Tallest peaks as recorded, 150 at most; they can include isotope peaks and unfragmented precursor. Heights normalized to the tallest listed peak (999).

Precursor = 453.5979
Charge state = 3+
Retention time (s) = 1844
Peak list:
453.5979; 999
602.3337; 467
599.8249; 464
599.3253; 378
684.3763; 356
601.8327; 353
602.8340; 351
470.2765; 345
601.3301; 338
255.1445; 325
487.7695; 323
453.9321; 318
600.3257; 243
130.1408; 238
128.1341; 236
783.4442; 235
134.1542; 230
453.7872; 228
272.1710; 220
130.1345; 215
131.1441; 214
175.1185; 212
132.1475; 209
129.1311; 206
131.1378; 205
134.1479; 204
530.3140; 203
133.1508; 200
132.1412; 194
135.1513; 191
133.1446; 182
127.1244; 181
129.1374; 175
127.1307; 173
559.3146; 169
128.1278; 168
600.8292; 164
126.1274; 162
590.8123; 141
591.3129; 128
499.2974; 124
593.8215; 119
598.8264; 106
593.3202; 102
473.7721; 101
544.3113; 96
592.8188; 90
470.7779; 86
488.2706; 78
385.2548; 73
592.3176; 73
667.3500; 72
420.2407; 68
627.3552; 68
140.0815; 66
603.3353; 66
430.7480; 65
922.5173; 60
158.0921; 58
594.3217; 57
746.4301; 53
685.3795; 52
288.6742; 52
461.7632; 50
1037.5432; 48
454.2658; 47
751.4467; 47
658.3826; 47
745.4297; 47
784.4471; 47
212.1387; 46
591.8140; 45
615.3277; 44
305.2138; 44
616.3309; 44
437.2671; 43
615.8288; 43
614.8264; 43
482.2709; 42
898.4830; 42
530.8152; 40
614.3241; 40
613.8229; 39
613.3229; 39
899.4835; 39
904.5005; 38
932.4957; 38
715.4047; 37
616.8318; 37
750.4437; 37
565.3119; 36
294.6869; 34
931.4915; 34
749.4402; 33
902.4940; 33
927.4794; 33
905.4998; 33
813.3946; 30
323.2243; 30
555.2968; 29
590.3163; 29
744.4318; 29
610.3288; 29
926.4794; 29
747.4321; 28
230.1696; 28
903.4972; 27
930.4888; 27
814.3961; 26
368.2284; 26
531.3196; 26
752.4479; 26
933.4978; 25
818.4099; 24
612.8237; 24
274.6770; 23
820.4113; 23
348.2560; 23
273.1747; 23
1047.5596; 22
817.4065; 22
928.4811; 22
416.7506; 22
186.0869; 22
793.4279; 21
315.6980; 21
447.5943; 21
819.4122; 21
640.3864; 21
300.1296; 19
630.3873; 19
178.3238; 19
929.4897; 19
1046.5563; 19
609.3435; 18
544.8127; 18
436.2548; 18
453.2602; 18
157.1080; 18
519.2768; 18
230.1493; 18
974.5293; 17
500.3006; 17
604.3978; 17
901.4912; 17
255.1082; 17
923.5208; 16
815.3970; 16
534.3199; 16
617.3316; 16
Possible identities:
1. [TMTpro]-DRVGQNLPR (prob. 0.99)
Calculated mass: 1357.7751 Da
Matched intensity: 58%
Bonds covered: 8 of 8
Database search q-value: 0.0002
Explained peaks:
m/z 126.1274: reporter ion
m/z 127.1244: reporter ion
m/z 127.1307: reporter ion
m/z 128.1278: reporter ion
m/z 128.1341: reporter ion
m/z 129.1311: reporter ion
m/z 129.1374: reporter ion
m/z 130.1345: reporter ion
m/z 130.1408: reporter ion
m/z 131.1378: reporter ion
m/z 131.1441: reporter ion
m/z 132.1412: reporter ion
m/z 132.1475: reporter ion
m/z 133.1446: reporter ion
m/z 133.1508: reporter ion
m/z 134.1479: reporter ion
m/z 134.1542: reporter ion
m/z 135.1513: reporter ion
m/z 157.1080: y1-H2O
m/z 158.0921: y1-NH3
m/z 175.1185: y1
m/z 186.0869: int GQ
m/z 255.1445: y2-NH3
m/z 272.1710: y2
m/z 273.1747: y2 isotope
m/z 288.6742: b2^2+
m/z 300.1296: int GQN
m/z 305.2138: intact tag
m/z 368.2284: y3-NH3
m/z 385.2548: y3
m/z 420.2407: b1
m/z 430.7480: b5^2+
m/z 447.5943: precursor-H2O^3+
m/z 453.5979: precursor^3+
m/z 453.9321: precursor^3+ isotope
m/z 454.2658: precursor^3+ 2nd isotope
m/z 461.7632: y8-NH3^2+
m/z 470.2765: y8^2+
m/z 470.7779: y8^2+ isotope
m/z 482.2709: y4-NH3
m/z 487.7695: b6^2+
m/z 488.2706: b6^2+ isotope
m/z 499.2974: y4
m/z 500.3006: y4 isotope
m/z 544.3113: b7^2+
m/z 544.8127: b7^2+ isotope
m/z 559.3146: b2-NH3
m/z 610.3288: y5-NH3
m/z 627.3552: y5
m/z 658.3826: b3-NH3
m/z 667.3500: y6-NH3
m/z 684.3763: y6
m/z 685.3795: y6 isotope
m/z 715.4047: b4-NH3
m/z 783.4442: y7
m/z 784.4471: y7 isotope
m/z 922.5173: y8-NH3
m/z 923.5208: y8-NH3 isotope
m/z 974.5293: b6

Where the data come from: The sample was prepared from Homo sapiens. The study tests whether the multi-kinase inhibitor Regorafenib acts through DHODH inhibition in neuroblastoma. Proteomes of SK-N-BE(2)C cells treated with Regorafenib or DMSO were compared with DHODH shRNA knockdown and LacZ control cells, three biological replicates each. All samples were multiplexed in one TMTpro 18-plex set and fractionated. Conditions of this sample: strain: SK-N-BE(2)C; material: cells; medium: DMEM with 10% fetal bovine serum; mixed conditions: Regorafenib vs DMSO vehicle, DHODH shRNA knockdown vs LacZ control; fraction: fraction 7. Cleaved with trypsin. The instrument was Orbitrap Fusion Lumos, and the fragmentation method was HCD.